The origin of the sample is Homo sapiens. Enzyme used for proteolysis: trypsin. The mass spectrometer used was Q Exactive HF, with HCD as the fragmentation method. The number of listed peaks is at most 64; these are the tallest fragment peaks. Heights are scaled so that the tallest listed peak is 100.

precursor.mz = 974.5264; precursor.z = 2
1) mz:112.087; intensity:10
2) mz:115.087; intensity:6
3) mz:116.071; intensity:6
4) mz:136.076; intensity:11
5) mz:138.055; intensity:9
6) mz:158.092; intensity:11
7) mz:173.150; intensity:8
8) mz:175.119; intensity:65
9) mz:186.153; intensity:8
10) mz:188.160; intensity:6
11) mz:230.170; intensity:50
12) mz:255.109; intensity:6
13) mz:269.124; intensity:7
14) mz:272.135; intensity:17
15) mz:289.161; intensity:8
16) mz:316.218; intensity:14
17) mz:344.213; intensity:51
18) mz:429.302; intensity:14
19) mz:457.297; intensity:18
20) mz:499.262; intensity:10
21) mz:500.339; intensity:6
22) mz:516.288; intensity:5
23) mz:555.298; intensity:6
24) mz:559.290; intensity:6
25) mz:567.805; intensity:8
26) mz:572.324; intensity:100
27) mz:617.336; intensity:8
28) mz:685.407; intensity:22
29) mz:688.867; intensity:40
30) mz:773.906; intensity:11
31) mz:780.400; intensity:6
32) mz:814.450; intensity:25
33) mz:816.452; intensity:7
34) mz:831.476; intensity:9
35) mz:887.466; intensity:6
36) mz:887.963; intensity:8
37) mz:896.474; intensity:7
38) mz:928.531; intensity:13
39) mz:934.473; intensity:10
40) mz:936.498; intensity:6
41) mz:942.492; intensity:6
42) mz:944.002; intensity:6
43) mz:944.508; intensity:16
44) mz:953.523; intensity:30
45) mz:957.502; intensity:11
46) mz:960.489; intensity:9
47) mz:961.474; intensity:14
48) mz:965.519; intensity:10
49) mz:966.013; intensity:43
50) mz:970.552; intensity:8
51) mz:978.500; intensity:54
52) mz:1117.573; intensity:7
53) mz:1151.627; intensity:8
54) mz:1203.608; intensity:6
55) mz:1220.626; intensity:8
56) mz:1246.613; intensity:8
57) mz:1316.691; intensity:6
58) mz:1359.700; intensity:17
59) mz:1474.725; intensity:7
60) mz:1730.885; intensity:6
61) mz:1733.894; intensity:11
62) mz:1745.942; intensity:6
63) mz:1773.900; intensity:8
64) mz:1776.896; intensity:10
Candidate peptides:
* (tmt)-NLDIERPTYTNLNR, firm
Calculated mass: 1947.0377 Da; Matched intensity: 78%; Observed mass: 1947.038 Da; Order not shown by the fragments: P7-T8
Fragment matches:
mz,ion
112.087,imm(R-NH3)
136.076,imm(Y)
158.092,y1-NH3
175.119,y1
230.170,intact tag
272.135,y2-NH3
289.161,y2
316.218,a1
344.213,b1
429.302,a2
457.297,b2
499.262,y4-NH3
516.288,y4
555.298,b3-NH3
559.290,y9-NH3²⁺
567.805,y9²⁺
572.324,b3
617.336,y5
685.407,b4
688.867,y11²⁺
773.906,b11²⁺
780.400,y6
814.450,b5
887.466,b13²⁺
887.963,b13²⁺ isotope
953.523,b6-NH3
960.489,y8-H2O
961.474,y8-NH3
965.519,parent-H2O²⁺
966.013,parent-NH3²⁺
970.552,b6
978.500,y8
1117.573,y9-NH3
1151.627,b8-NH3
1246.613,y10-NH3
1359.700,y11-NH3
1474.725,y12-NH3